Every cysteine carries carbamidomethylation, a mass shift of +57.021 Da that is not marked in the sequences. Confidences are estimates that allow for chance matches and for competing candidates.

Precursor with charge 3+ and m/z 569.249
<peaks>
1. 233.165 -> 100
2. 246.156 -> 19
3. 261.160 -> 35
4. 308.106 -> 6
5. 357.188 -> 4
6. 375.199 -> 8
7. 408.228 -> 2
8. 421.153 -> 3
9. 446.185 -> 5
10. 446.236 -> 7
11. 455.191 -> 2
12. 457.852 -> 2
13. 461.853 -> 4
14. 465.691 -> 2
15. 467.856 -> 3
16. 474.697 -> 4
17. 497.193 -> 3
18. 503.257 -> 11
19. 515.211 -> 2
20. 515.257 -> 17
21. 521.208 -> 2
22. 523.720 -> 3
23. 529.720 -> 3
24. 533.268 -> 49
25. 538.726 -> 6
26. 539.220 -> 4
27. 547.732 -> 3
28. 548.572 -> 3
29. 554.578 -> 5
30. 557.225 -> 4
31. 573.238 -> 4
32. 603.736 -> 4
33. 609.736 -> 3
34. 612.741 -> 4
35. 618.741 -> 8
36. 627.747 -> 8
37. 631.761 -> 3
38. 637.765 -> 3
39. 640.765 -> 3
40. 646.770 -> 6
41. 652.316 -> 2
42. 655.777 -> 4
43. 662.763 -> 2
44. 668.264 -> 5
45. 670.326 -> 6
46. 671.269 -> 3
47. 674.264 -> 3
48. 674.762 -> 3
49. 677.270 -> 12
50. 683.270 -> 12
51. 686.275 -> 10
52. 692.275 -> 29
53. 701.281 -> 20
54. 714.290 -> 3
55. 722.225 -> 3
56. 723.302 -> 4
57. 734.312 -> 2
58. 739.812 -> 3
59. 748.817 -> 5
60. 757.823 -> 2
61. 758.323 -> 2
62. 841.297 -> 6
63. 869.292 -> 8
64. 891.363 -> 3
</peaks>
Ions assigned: none
Top hit: unknown

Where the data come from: The sample was prepared from Thermochaetoides thermophila. Recorded for this sample: material: purified mitochondrial complex I. The peptides result from digestion with trypsin. These are HCD spectra acquired on Orbitrap Fusion Lumos.